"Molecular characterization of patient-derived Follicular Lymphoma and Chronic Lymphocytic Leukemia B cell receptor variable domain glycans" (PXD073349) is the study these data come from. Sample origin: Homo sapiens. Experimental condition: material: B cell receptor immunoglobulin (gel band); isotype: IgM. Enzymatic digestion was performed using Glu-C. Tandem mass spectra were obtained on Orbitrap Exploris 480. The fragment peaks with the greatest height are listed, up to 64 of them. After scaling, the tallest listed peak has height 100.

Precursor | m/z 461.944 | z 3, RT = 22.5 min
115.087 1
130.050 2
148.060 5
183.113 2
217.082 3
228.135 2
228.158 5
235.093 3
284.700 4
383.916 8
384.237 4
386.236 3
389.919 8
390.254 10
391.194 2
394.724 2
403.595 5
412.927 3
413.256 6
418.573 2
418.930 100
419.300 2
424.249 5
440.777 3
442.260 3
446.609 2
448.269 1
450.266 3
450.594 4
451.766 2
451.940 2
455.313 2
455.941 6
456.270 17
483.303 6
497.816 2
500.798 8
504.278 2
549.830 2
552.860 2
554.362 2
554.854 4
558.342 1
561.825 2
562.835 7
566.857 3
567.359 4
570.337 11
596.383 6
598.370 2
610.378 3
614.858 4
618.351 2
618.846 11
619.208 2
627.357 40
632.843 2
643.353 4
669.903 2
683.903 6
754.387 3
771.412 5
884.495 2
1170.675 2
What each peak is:
mz,ion
148.060,y1 +E
235.093,y2 +S
391.194,y3 +R
504.278,y4 +L
394.724,y6(2+) +QR
500.798,y8(2+) +VI
386.236,y9(3+) +R
424.249,y10(3+) +N
228.135,b2 +LN
384.237,b3 +R
483.303,b4 +V
596.383,b5 +I
440.777,b7(2+) +QR
130.050,y1-H2O
217.082,y2-H2O
643.353,y5-NH3
771.412,y6-NH3
884.495,y7-NH3
442.260,y7-H2O(2+)
570.337,y9-NH3(2+)
627.357,y10-NH3(2+)
566.857,b9-NH3(2+)
610.378,b10-NH3(2+)
455.941,parent-H2O(3+)
456.270,parent-NH3(3+)
567.359,b9-NH3(2+) 13C
Best hit: LNRVIQRLRSE
Conf.: high
PTMs: none
Formula: C58H106N22O17
Intensity explained: 40%
Backbone bonds with an ion: 9 of 10
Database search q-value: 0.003
Source protein: Keratin, type II cytoskeletal 1 (KRT1, P04264)
Organism: Homo sapiens
Neutral mass: 1382.810 Da
Residues the ladder does not order: Q6-R7